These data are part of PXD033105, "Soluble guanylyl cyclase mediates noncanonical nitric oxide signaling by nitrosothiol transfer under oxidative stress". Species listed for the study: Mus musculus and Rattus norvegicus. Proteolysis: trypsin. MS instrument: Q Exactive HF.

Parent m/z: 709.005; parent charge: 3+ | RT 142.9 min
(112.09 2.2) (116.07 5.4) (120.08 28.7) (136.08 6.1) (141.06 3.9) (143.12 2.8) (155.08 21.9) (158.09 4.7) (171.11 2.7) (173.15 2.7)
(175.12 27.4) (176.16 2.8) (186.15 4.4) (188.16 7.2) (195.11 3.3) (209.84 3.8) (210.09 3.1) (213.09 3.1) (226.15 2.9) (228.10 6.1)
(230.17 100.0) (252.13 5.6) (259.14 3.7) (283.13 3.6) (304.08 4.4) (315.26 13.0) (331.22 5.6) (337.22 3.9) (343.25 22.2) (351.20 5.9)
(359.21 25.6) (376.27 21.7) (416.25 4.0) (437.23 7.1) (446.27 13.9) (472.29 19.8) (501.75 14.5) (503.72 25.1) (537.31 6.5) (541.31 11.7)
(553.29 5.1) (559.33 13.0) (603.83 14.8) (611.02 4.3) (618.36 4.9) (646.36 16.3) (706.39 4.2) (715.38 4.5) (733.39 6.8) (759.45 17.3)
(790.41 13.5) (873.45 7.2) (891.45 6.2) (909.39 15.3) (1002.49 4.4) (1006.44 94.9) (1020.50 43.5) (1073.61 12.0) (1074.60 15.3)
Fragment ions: R-NH3 immonium 112.09, GL-CO internal 143.12, PG internal 155.08, y1-NH3 158.09, GL internal 171.11, y1 175.12, whole tag 230.17, y2-NH3 259.14, PGC[Methylthio] internal 304.08, a1 331.22, b1 359.21, y4 446.27, b2 472.29, y9++ 503.72, b3-H2O 541.31, b3 559.33, a4 618.36, b4 646.36, b5-H2O 715.38, b5 733.39, b6 790.41, b7-H2O 873.45, b7 891.45, y8 909.39, b8-H2O 1002.49, y9 1006.44, b8 1020.50
Rank 1: [TMT6plex]-ELSSSGTEVPGC[Methylthio]QEGLTR
Probability: 0.99
Elemental formula: C83[13C]4H146N23[15N]O33S2
Monoisotopic mass: 2124.0030 Da
Share of listed intensity explained: 66%
Backbone bonds with an ion: 12 of 17
Source protein: E3 ubiquitin-protein ligase BRE1B (Rnf40, Q8CJB9)
Measured neutral mass: 2123.993 Da